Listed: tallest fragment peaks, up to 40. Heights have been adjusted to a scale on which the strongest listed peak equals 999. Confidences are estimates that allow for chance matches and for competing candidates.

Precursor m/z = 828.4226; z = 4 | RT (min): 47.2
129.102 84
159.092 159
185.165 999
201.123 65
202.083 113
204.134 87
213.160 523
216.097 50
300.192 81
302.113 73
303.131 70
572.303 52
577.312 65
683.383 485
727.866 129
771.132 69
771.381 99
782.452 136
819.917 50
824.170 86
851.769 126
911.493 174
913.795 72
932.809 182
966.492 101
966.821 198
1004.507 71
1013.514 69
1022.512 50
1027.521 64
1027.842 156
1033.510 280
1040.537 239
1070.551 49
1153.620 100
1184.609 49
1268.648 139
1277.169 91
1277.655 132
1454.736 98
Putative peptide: VLSNTGWGQTQIKQDTVWDIEEVPRPEGK (99%)
Modifications: none; Elemental formula: C146H228N40O48; Calculated monoisotopic mass: 3309.6630 Da; Precursor mass error: -0.5 ppm; From protein: Trinucleotide repeat-containing gene 6B protein (TNRC6B, Q9UPQ9); Protein positions: 617-645; Order not fixed by the main ion series: V1-L2, G8-Q9, T10-I12, K13-V17, P24-E27, G28-K29
Peak annotations: 204.134 -> y2+ +GK; 683.383 -> y6+; 782.452 -> y7+ +V; 911.493 -> y8+ +E; 1040.537 -> y9+ +E; 1153.620 -> y10+ +I; 577.312 -> y10++; 1268.648 -> y11+ +D; 1454.736 -> y12+ +W; 727.866 -> y12++; 1013.514 -> y17++; 1184.609 -> y20++ +TQI; 851.769 -> y22+++ +GQ; 913.795 -> y23+++ +W; 932.809 -> y24+++ +G; 966.492 -> y25+++ +T; 1004.507 -> y26+++ +N; 1033.510 -> y27+++ +S; 213.160 -> b2+ +VL; 300.192 -> b3+ +S; 572.303 -> b6+ +NTG; 129.102 -> y1-H2O+; 819.917 -> b15-H2O++; 185.165 -> a2+; 824.170 -> precursor-NH3++++; 201.123 -> internal-LS; 202.083 -> internal-SN; 216.097 -> internal-NT; 302.113 -> internal-WD; 303.131 -> internal-SNT; 159.092 -> Imm-W; 966.821 -> y25+++ isotope

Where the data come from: Origin (species): Homo sapiens. The sample: strain: HEK293T; medium: DMEM with 10% fetal calf serum and 2 mM glutamine; method: Q Exactive, HCD, label-free. Protein digestion was performed with trypsin. Ion dissociation was performed by HCD.